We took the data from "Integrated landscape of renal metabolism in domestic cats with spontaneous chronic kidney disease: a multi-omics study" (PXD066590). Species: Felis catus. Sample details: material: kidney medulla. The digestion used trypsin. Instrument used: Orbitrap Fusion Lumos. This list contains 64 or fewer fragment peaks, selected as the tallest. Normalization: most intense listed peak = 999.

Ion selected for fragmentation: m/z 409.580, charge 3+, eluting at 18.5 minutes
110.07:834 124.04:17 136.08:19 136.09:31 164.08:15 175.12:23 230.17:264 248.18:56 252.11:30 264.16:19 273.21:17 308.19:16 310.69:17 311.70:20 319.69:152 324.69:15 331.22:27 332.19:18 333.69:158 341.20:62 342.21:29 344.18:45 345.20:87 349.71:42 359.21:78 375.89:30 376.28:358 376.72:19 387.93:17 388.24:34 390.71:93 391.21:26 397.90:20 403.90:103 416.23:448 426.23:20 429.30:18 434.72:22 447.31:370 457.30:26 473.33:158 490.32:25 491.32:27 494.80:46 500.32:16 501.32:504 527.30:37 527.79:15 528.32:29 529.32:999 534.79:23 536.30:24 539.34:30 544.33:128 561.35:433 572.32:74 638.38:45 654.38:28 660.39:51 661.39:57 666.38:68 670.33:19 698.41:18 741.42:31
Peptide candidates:
1) (tmt)-EGLHNAK(tmt) (confidence 99%)
Modifications: a TMT 6/10/11-plex tag on the N-terminus and a TMT 6/10/11-plex tag on K7; Monoisotopic mass: 1225.7185 Da; Share of listed intensity explained: 78%; Cleavages seen: 6 of 6; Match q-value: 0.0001; Precursor neutral mass: 1225.718 Da
Fragment annotation:
110.07 834 immonium H
124.04 17 ?
136.08 19 ?
136.09 31 ?
164.08 15 ?
175.12 23 ?
230.17 264 cleaved tag
248.18 56 ?
252.11 30 int. HN
264.16 19 ?
273.21 17 ?
308.19 16 ?
310.69 17 ?
311.70 20 ?
319.69 152 ?
324.69 15 b(4)-H2O++
331.22 27 a(1)+
332.19 18 ?
333.69 158 b(4)++
341.20 62 y(4)-NH3++
342.21 29 ?
344.18 45 ?
345.20 87 ?
349.71 42 y(4)++
359.21 78 b(1)+
375.89 30 ?
376.28 358 y(1)+
376.72 19 ?
387.93 17 ?
388.24 34 a(2)+
390.71 93 b(5)++
391.21 26 ?
397.90 20 ?
403.90 103 prec-NH3+++
416.23 448 b(2)+
426.23 20 b(6)++
429.30 18 y(2)-H2O+
434.72 22 ?
447.31 370 y(2)+
457.30 26 ?
473.33 158 ?
490.32 25 ?
491.32 27 ?
494.80 46 ?
500.32 16 ?
501.32 504 a(3)+
527.30 37 ?
527.79 15 ?
528.32 29 ?
529.32 999 b(3)+
534.79 23 ?
536.30 24 ?
539.34 30 ?
544.33 128 y(3)-NH3+
561.35 433 y(3)+
572.32 74 ?
638.38 45 a(4)+
654.38 28 ?
660.39 51 ?
661.39 57 ?
666.38 68 b(4)+
670.33 19 ?
698.41 18 y(4)+
741.42 31 ?